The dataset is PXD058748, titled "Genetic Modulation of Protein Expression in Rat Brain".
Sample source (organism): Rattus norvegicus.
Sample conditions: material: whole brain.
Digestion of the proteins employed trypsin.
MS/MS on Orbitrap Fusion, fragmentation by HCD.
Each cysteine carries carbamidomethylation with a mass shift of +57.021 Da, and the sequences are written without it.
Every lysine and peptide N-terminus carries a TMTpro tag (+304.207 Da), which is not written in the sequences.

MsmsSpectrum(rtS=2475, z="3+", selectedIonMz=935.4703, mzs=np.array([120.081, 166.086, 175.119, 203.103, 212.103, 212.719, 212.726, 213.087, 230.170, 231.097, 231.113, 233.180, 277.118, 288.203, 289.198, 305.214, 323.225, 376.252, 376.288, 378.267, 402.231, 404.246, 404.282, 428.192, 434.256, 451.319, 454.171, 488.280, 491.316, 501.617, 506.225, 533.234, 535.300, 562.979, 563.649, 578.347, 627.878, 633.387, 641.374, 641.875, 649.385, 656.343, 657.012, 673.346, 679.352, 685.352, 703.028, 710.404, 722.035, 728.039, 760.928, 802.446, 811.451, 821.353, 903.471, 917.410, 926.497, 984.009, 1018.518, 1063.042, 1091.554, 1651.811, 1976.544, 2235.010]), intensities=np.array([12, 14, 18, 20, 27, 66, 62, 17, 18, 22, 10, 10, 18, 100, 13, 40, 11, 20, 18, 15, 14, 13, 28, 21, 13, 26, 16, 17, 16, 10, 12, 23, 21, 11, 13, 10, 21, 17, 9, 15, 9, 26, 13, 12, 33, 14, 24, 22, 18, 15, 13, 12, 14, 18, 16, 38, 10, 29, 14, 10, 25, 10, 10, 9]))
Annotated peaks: imm F (120.081), y1 (166.086), y2-18 (277.118), tag ion (305.214), a1 (376.288), b1 (404.282), b7^2 (488.280), b2 (491.316), y4-18 (506.225), b3 (578.347), b10^2 (641.875), b11^2 (710.404), b12^2 (760.928), b13-18^2 (802.446), b13^2 (811.451), b15^2 (926.497), b16^2 (984.009), b17-18^2 (1018.518), b18^2 (1063.042), b19^2 (1091.554)
ID: VSSPGSRPPIHTTTEDSAGVQTEF
Conf.: 0.99
Next best: n/a
Chemical formula: C114[13C]7H191N31[15N]2O43
Explained intensity: 27%
Backbone bonds with an ion: 13 of 23
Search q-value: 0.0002
Measured neutral mass: 2803.389 Da